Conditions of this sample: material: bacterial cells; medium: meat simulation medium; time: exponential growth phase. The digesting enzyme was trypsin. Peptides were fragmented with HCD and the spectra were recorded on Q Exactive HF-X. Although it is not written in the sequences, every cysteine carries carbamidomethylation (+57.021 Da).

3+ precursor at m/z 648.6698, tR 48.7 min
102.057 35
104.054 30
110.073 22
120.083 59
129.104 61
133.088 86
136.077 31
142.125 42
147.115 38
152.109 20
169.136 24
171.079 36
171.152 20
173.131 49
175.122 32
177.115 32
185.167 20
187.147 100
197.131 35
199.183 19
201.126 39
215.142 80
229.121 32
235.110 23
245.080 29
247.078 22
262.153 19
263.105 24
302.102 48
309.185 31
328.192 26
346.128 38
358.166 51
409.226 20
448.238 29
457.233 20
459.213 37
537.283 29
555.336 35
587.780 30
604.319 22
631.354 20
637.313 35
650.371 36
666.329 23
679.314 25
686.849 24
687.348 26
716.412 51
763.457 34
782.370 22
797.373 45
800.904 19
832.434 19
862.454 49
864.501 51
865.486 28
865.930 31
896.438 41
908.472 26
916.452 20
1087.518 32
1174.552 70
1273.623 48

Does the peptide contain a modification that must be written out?
No, there is none to report.

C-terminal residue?
Lysine, written K.

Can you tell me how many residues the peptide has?
Peptide length = 17 residues.

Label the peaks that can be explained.
187.147: a2
215.142: b2
1174.552: y10
129.104: y1-H2O
120.083: imm F
358.166: EDL internal
1273.623: y11
147.115: y1
346.128: TED internal
459.213: b4
102.057: imm E
637.313: y11^2+
197.131: b2-H2O
1087.518: y9
136.077: imm Y
587.780: y10^2+
328.192: DLV internal
687.348: y12^2+ M+1
686.849: y12^2+
782.370: y6
457.233: EDLV internal
800.904: y14^2+

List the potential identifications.
LTEDLVVSGTFYDKNDK
Match confidence: 0.99
Probably co-isolated: MDGQTLLQYAR/2 at m/z 648.33, with y1 175.122, b2 247.078, y3 409.226, y4 537.283, y5 650.371, y6 763.457, y7 864.501